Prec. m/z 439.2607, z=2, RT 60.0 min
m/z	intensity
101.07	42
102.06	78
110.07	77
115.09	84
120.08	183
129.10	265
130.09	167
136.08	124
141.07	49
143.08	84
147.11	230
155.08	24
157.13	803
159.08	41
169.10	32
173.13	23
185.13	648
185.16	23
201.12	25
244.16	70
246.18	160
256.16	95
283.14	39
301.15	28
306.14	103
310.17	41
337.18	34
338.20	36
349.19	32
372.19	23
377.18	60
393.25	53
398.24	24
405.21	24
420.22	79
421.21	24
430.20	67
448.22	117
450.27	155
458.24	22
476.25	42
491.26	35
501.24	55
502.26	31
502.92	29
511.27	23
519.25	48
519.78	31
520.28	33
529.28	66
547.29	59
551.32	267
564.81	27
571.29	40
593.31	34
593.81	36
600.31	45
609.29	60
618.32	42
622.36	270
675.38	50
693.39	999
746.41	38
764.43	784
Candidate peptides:
  IAAATGFVK 99%
Elemental formula: C41H68N10O11
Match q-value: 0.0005
Species: Homo sapiens
Observed mass: 876.507 Da
Stretches of unproven order: none
Fragment ions:
y7	693.39
a2	157.13
y8	764.43
b2	185.13
y6	622.36
y5	551.32
y1-H2O	129.10
y1	147.11
Imm-F	120.08
y1-NH3	130.09
y2	246.18
y4	450.27
int(TGF)	306.14
b3	256.16
int(AA)	143.08
int(AA-CO)	115.09
int(ATGF)	377.18
y3	393.25
y7-H2O	675.38
int(TG-H2O)	141.07
int(TG)	159.08
y7-H2O^2	338.20
int(AATG)	301.15
int(TGFV)	405.21

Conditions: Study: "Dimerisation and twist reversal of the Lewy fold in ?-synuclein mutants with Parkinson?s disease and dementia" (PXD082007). Sample species: Homo sapiens. Experimental condition: material: brain; extract: sarkosyl-insoluble fraction; method: label-free LC-MS/MS, Q Exactive Plus. The digestion used trypsin. Precursor fragmentation: HCD.